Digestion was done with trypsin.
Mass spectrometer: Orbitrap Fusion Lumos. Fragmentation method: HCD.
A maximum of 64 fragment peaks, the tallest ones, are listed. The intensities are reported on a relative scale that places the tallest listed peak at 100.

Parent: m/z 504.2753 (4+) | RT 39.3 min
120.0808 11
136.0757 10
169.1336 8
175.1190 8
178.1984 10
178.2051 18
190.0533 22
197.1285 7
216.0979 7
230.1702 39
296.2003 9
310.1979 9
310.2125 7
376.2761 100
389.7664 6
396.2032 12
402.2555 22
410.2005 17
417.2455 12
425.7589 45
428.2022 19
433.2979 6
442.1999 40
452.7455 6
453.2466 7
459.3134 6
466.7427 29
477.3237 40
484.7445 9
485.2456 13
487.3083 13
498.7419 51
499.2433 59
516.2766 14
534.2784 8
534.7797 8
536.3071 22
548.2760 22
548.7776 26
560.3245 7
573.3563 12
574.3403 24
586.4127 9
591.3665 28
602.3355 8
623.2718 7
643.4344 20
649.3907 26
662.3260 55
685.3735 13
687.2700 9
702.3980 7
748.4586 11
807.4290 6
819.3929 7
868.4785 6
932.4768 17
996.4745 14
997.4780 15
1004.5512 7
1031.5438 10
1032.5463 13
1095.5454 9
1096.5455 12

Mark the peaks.
- 190.0533: b1
- 230.1702: tag ion
- 310.2125: PVL internal
- 376.2761: y1
- 442.1999: b7^2
- 459.3134: y2-H2O
- 477.3237: y2
- 498.7419: b8^2
- 499.2433: b8^2 iso1
- 548.2760: b9^2
- 548.7776: b9^2 iso1
- 573.3563: y3-H2O
- 574.3403: y3-NH3
- 591.3665: y3
- 623.2718: b5-CH4SO
- 687.2700: b5
- 702.3980: y4-NH3
- 819.3929: b7-CH4SO
- 932.4768: b8-CH4SO
- 996.4745: b8
- 997.4780: b8 iso1
- 1031.5438: b9-CH4SO
- 1095.5454: b9

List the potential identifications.
(ac)-M(ox)M(ox)GHRPVLVLSQNTK(tmt)
Reliability: confident, 99%
Also possible: -